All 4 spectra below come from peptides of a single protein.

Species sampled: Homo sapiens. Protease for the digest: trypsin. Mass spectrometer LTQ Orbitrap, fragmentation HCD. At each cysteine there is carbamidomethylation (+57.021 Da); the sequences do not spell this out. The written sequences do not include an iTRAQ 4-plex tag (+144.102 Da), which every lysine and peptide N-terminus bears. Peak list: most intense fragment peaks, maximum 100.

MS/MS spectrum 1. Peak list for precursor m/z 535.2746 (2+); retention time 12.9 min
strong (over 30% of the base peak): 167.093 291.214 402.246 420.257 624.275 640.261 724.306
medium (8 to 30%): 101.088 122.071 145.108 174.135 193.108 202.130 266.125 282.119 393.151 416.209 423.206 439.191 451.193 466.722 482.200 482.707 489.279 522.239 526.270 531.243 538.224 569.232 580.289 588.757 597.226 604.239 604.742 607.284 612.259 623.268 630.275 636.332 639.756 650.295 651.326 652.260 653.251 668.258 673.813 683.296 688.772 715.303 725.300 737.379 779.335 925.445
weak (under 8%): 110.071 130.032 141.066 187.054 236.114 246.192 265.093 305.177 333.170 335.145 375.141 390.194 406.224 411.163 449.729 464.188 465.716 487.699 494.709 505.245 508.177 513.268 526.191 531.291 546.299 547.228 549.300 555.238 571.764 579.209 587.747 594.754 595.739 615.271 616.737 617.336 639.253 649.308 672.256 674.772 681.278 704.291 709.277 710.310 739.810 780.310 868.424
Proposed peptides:
  GMTSEEK (confidence 99%)
Peak labels: [(291.214, "y1"), (402.246, "y2-H2O"), (420.257, "y2"), (636.332, "y4"), (737.379, "y5"), (526.270, "p-H2O²⁺"), (202.130, "b1"), (416.209, "b3-H2O"), (145.108, "tag ion"), (650.295, "b5"), (174.135, "a1"), (779.335, "b6"), (549.300, "y3"), (868.424, "y6"), (406.224, "a3"), (531.291, "y3-H2O"), (333.170, "b2"), (305.177, "a2")]

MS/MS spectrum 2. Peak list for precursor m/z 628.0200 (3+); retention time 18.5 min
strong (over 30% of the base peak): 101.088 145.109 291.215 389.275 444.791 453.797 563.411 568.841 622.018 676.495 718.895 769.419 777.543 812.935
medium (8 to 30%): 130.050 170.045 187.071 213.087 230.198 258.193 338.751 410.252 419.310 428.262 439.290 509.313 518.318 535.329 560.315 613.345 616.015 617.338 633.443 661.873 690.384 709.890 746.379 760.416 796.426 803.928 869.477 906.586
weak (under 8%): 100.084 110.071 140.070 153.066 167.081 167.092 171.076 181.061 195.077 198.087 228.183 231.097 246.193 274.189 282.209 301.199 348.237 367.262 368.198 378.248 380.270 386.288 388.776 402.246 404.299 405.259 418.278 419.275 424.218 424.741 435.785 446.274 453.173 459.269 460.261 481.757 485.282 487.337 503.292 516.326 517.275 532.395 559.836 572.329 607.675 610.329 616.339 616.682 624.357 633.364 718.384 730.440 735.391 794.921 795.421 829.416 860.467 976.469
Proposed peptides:
  ISTGGGETEETLKK (confidence 99%)
Peak labels: [(291.215, "y1"), (389.275, "y4²⁺"), (563.411, "y2"), (622.018, "p-H2O³⁺"), (812.935, "y13²⁺"), (145.109, "tag ion"), (453.797, "y5²⁺"), (718.895, "y11²⁺"), (568.841, "y7²⁺"), (444.791, "y5-H2O²⁺"), (777.543, "y4"), (769.419, "y12²⁺"), (676.495, "y3"), (746.379, "b7"), (690.384, "y10²⁺"), (617.338, "b6"), (560.315, "b5"), (338.751, "y3²⁺"), (258.193, "b1"), (518.318, "y6²⁺"), (428.262, "b3-H2O"), (803.928, "y13-H2O²⁺"), (213.087, "internal ET-H2O"), (230.198, "a1"), (709.890, "y11-H2O²⁺"), (661.873, "y9²⁺"), (509.313, "y6-H2O²⁺"), (760.416, "y12-H2O²⁺"), (906.586, "y5"), (796.426, "b13²⁺"), (187.071, "internal GE"), (624.357, "y8-H2O²⁺"), (503.292, "b4"), (485.282, "b4-H2O"), (282.209, "y2²⁺"), (829.416, "b8-H2O"), (380.270, "y4-H2O²⁺"), (559.836, "y7-H2O²⁺"), (487.337, "internal TLK"), (718.384, "a7"), (633.364, "y8²⁺"), (274.189, "y1-NH3"), (231.097, "internal ET"), (976.469, "b9"), (446.274, "b3"), (418.278, "a3"), (386.288, "internal LK")]

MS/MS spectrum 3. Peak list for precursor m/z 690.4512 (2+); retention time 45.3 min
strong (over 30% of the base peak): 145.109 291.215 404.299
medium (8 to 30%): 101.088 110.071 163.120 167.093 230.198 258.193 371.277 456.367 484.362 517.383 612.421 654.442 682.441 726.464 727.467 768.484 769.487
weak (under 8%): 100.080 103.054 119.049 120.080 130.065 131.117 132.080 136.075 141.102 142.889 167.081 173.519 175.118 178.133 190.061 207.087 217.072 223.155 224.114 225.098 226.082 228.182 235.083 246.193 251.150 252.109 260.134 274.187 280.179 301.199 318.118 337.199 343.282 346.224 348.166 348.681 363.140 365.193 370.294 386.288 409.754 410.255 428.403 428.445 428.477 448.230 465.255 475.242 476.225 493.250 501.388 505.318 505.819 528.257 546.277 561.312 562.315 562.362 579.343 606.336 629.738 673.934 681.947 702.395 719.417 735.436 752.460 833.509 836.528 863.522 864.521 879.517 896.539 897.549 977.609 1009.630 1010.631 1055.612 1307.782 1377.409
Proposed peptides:
  LILQNHILK (confidence 99%)
Peak labels: [(404.299, "y2"), (291.215, "y1"), (145.109, "tag ion"), (517.383, "y3"), (110.071, "imm. H"), (258.193, "b1"), (371.277, "b2"), (484.362, "b3"), (654.442, "y4"), (612.421, "b4"), (726.464, "b5"), (768.484, "y5"), (230.198, "a1"), (456.367, "a3"), (252.109, "internal NH"), (365.193, "internal NHI"), (879.517, "y6-NH3"), (493.250, "internal LQNH"), (251.150, "internal HI"), (386.288, "y2-H2O"), (224.114, "internal NH-CO"), (274.187, "y1-NH3"), (343.282, "a2"), (505.318, "y7²⁺"), (223.155, "internal HI-CO"), (863.522, "b6"), (1009.630, "y7"), (896.539, "y6")]

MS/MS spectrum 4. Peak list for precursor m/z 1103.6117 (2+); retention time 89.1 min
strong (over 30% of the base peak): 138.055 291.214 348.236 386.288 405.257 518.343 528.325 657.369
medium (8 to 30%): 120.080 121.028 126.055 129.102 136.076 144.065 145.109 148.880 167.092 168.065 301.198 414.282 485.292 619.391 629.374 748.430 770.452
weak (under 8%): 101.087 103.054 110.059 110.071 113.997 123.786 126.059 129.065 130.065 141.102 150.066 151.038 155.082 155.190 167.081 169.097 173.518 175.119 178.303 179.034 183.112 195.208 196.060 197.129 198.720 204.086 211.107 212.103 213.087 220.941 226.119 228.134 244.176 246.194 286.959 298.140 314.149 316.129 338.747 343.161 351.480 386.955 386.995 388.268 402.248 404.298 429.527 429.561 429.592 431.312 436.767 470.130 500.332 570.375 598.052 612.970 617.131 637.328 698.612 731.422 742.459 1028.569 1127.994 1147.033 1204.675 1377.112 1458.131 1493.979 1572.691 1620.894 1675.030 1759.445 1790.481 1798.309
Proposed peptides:
  VGLNELYNGQILETIGGK (confidence 99%)
Peak labels: [(405.257, "y3"), (657.369, "b5"), (291.214, "y1"), (386.288, "a3"), (528.325, "b4"), (348.236, "y2"), (518.343, "y4"), (619.391, "y5"), (770.452, "b6"), (145.109, "tag ion"), (136.076, "imm. Y"), (414.282, "b3"), (629.374, "a5"), (301.198, "b2"), (748.430, "y6"), (244.176, "b1"), (742.459, "a6"), (228.134, "internal LN"), (500.332, "y4-H2O")]

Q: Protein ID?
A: Periostin (POSTN, Q15063).

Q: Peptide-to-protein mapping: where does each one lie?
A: LILQNHILK (427-435), VGLNELYNGQILETIGGK (438-455), GMTSEEK (543-549), ISTGGGETEETLKK (765-778).

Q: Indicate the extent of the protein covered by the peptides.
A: They cover 48 of 836 residues (6%).